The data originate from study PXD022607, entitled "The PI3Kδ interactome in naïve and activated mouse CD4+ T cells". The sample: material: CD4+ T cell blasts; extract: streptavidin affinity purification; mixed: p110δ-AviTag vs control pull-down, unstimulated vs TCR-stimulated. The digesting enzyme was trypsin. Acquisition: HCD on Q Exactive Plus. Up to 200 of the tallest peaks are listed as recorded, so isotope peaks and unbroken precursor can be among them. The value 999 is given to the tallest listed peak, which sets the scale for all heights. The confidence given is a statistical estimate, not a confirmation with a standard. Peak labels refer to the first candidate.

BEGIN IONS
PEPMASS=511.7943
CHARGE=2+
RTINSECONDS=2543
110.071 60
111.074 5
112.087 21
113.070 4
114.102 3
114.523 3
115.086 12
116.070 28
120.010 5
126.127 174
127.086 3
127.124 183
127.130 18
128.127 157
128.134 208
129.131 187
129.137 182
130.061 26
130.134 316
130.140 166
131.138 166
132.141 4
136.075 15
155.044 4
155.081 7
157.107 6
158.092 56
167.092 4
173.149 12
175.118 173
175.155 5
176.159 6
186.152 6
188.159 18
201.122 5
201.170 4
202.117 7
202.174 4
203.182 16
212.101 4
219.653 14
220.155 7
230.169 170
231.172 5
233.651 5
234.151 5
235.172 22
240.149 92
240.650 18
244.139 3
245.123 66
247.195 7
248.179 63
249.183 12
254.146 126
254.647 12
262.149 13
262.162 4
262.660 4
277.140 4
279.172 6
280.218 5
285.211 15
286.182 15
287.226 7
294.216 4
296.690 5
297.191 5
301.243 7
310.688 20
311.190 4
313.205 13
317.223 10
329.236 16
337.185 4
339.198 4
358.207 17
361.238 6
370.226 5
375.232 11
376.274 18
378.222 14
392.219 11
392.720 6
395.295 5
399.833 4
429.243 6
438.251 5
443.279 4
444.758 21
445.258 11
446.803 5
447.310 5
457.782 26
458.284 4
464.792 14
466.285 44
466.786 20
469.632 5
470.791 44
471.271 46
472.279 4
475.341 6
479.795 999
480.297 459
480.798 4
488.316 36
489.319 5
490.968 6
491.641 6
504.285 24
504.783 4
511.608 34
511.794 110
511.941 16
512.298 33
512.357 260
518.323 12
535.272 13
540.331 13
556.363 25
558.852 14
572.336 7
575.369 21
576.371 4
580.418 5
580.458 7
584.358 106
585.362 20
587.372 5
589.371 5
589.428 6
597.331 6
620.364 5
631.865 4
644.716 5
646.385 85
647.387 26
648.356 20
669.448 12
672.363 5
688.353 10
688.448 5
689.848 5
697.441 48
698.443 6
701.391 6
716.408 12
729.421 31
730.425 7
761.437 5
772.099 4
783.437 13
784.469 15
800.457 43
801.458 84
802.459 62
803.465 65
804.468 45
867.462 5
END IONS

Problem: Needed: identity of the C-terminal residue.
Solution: R, that is, arginine.

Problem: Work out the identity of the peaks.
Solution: 175.118: y1; 262.149: y2; 375.232: y3; 488.316: y4; 646.385: y6; 535.272: b3; 648.356: b4; 761.437: b5; 157.107: y1-H2O; 158.092: y1-NH3; 244.139: y2-H2O; 245.123: y2-NH3; 358.207: y3-NH3; 572.336: y5-NH3; 286.182: y5-H2O^2; 370.226: b2-CH4SO; 471.271: b3-CH4SO; 584.358: b4-CH4SO; 697.441: b5-CH4SO; 784.469: b6-CH4SO; 620.364: a4; 479.795: precursor-CH4SO^2; 511.794: precursor^2; 112.087: R-NH3 immonium; 230.169: cleaved tag; 126.127: tag reporter; 127.124: tag reporter; 127.130: tag reporter; 128.127: tag reporter; 128.134: tag reporter; 129.131: tag reporter; 129.137: tag reporter; 130.134: tag reporter; 130.140: tag reporter; 131.138: tag reporter; 132.141: tag reporter M+1; 231.172: cleaved tag M+1; 480.297: precursor-CH4SO^2 M+1; 480.798: precursor-CH4SO^2 M+2; 489.319: y4 M+1; 512.298: precursor^2 M+1; 585.362: b4-CH4SO M+1; 647.387: y6 M+1; 698.443: b5-CH4SO M+1

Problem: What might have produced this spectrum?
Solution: [+229.1629]-M[+15.9949]GTLLSR
Posterior probability: 0.95
Next best: nothing close

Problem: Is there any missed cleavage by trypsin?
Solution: Missed sites: 0.

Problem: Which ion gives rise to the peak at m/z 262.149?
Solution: The peak at m/z 262.149 is y2: the last 2 residues (SR), charge 1+.